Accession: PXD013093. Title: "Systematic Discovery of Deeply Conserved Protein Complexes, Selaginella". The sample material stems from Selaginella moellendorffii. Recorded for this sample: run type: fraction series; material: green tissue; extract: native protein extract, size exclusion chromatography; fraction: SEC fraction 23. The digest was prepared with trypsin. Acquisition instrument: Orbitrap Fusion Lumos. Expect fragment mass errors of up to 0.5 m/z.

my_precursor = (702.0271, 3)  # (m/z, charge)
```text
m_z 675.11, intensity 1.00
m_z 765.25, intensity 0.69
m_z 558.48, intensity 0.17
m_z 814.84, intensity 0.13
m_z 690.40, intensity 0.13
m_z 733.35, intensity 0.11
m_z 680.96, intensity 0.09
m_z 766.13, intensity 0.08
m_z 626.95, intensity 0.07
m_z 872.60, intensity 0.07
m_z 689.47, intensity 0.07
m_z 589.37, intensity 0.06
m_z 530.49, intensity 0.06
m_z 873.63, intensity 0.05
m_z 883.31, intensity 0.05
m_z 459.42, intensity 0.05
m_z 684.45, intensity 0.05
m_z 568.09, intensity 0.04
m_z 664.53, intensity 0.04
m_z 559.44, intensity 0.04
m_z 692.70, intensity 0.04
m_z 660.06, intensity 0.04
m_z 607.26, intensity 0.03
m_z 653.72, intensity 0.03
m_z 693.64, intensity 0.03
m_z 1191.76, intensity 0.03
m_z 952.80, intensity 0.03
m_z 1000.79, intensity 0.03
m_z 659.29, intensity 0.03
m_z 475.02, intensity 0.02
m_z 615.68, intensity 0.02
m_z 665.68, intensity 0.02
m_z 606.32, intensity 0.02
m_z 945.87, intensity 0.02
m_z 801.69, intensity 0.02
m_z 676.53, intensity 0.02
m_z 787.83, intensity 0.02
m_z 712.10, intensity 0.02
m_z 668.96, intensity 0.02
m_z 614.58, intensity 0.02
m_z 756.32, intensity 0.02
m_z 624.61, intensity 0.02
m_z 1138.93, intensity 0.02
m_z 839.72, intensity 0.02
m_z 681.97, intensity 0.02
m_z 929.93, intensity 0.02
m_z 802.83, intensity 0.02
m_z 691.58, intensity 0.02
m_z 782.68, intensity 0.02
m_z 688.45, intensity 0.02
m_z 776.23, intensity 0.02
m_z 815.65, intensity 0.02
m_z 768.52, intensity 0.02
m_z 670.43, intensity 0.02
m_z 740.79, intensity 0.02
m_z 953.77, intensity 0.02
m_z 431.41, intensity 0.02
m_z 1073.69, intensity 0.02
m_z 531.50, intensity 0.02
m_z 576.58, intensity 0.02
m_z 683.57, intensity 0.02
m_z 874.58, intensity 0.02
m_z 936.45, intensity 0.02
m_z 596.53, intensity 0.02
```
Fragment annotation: b5-H2O or y10-H2O 2+ 558.48, y5 607.26, y12 2+ 660.06, y6 664.53, y14 2+ 765.25, y15 2+ 814.84
Top candidate: EPIHVPIAIGEM[Oxidation]HGATM[Oxidation]LR
Probability correct: 99%
PTMs: oxidation on M12 and oxidation on M17 | Elemental formula: C91H150N26O27S2 | Precursor mass error: -0.5 ppm | Order not fixed by the main ion series: E1-H4, P6-I7, A8-H13, A15-R19